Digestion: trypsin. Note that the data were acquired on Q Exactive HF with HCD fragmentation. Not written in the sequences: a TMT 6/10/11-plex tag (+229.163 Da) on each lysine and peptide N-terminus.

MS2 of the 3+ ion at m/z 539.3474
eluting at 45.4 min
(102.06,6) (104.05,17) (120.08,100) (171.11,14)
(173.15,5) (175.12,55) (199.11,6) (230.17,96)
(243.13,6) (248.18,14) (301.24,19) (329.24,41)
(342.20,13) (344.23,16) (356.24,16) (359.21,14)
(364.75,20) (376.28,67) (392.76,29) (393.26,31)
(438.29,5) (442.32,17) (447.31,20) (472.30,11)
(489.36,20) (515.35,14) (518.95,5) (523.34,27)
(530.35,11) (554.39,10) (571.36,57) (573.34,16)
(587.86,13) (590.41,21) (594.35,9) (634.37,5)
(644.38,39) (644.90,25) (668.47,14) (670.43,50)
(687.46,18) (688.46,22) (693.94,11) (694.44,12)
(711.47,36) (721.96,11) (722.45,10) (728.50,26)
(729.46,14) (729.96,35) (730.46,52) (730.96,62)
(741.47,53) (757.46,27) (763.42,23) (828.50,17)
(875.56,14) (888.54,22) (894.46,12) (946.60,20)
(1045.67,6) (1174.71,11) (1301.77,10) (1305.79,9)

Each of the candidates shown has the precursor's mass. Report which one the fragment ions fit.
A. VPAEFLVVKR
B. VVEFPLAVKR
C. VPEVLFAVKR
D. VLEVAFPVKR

Option D.

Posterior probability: 99%
Ion assignments: {"Imm-E": 102.06, "Imm-F": 120.08, "VA internal": 171.11, "y1": 175.12, "intact tag": 230.17, "LE internal": 243.13, "a1": 301.24, "b1": 329.24, "LEV internal": 342.20, "y4-NH3 2+": 356.24, "y4 2+": 364.75, "y5 2+": 438.29, "b2": 442.32, "y2-NH3": 515.35, "y7 2+": 523.34, "PVK internal": 554.39, "b3": 571.36, "y8 2+": 587.86, "b4": 670.43, "y4-NH3": 711.47, "y4": 728.50, "b5": 741.47, "y5": 875.56, "b6": 888.54, "y6": 946.60, "y7": 1045.67, "y8": 1174.71}